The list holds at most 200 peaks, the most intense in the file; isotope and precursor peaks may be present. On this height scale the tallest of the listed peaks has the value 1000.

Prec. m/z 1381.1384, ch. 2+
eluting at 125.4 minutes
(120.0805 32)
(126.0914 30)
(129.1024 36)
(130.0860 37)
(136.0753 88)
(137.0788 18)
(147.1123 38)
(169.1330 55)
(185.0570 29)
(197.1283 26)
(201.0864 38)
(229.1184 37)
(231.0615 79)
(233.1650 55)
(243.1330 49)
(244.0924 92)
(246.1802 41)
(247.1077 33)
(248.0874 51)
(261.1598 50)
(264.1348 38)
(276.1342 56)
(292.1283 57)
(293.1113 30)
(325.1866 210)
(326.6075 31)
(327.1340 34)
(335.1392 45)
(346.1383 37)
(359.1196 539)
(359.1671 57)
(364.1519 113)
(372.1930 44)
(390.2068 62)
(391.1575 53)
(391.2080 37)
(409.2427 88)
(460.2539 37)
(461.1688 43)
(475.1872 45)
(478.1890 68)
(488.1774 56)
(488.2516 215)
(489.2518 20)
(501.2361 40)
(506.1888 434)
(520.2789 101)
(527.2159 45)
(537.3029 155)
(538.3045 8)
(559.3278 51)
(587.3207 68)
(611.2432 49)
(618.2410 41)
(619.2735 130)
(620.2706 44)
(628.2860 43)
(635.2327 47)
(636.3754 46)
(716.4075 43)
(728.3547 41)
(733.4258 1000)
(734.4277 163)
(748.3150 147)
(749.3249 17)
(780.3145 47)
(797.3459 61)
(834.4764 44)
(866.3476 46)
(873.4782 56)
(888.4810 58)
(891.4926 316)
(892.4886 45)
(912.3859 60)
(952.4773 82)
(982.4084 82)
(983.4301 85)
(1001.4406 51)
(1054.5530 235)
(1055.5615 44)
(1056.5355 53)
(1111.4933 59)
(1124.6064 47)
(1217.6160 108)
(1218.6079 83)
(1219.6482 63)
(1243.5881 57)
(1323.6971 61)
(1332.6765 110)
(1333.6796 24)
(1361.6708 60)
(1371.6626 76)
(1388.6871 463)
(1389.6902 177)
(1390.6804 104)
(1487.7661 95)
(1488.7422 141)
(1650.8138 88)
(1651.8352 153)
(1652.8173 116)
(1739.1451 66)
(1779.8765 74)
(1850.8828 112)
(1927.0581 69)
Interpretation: DDQFIEYAEYVGNYYGTPVQYVK
Reliability: 99%
Close rivals: nothing close
Formula: C129H177N27O41; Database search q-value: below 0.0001; Taxon: Staphylococcus aureus; Neutral mass: 2760.262 Da
Peaks accounted for: 733.4258: y6, 359.1196: b3, 1388.6871: y12, 506.1888: b4, 891.4926: y8, 1054.5530: y9, 488.2516: internal PVQY, 325.1866: internal PVQ, 1389.6902: y12 isotope, 734.4277: y6 isotope, 537.3029: y4, 748.3150: b6, 619.2735: b5, 364.1519: internal EYA, 1850.8828: y16, 1217.6160: y10, 520.2789: y4-NH3, 1487.7661: y13, 244.0924: internal DQ, 136.0753: imm(Y), 409.2427: y3, 1650.8138: y14, 982.4084: b8, 231.0615: b2, 1371.6626: y12-NH3, 1779.8765: y15, 587.3207: internal PVQYV, 292.1283: internal QY, 488.1774: b4-H2O, 276.1342: internal QF, 873.4782: y8-H2O, 233.1650: internal FI-CO, 169.1330: internal PV-CO, 261.1598: internal FI, 243.1330: internal IE, 636.3754: y5, 527.2159: internal YAEY, 892.4886: y8 isotope, 834.4764: y7, 1055.5615: y9 isotope, 716.4075: y6-NH3, 246.1802: y2, 264.1348: internal QY-CO, 147.1123: y1, 201.0864: internal AE, 346.1383: internal EYA-H2O, 130.0860: y1-NH3, 129.1024: y1-H2O, 327.1340: internal YY, 120.0805: imm(F), 293.1113: internal EY, 197.1283: internal PV, 489.2518: internal PVQY isotope, 137.0788: imm(Y) isotope, 749.3249: b6 isotope, 538.3045: y4 isotope

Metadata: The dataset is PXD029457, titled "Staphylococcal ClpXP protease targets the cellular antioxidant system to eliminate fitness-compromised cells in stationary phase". Source organism: Staphylococcus aureus. The peptides come from proteins digested with trypsin. Instrument used: Orbitrap Fusion Lumos.